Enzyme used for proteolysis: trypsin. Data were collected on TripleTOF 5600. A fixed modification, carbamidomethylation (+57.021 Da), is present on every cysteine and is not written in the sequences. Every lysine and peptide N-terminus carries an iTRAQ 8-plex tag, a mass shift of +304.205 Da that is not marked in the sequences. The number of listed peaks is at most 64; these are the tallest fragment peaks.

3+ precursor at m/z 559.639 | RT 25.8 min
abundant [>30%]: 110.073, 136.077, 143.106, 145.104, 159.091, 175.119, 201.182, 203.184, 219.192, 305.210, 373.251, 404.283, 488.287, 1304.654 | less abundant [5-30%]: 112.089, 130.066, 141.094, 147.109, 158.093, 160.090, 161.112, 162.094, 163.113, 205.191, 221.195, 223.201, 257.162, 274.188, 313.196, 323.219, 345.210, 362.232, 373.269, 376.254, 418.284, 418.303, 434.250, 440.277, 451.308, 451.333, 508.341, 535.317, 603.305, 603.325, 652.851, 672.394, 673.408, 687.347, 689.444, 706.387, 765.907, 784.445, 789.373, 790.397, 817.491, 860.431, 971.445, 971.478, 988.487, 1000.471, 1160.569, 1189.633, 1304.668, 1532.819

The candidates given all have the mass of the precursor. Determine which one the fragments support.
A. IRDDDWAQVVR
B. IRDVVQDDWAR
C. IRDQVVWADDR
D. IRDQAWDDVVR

D, which is IRDQAWDDVVR. How many b and y ions does each candidate match? 7 for A, 4 for B, 6 for C and 12 for D.

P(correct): 99%
Annotation: 175.119 y1 +R, 274.188 y2 +V, 373.251 y3 +V, 488.287 y4 +D, 603.305 y5 +D, 860.431 y7 +AW, 988.487 y8 +Q, 418.303 b1 +I, 345.210 b3^2 +RD, 817.491 b4 +Q, 1189.633 b7 +AWD, 1304.654 b8 +D, 158.093 y1-NH3, 257.162 y2-NH3, 971.445 y8-NH3, 672.394 b3-NH3, 159.091 imm(W)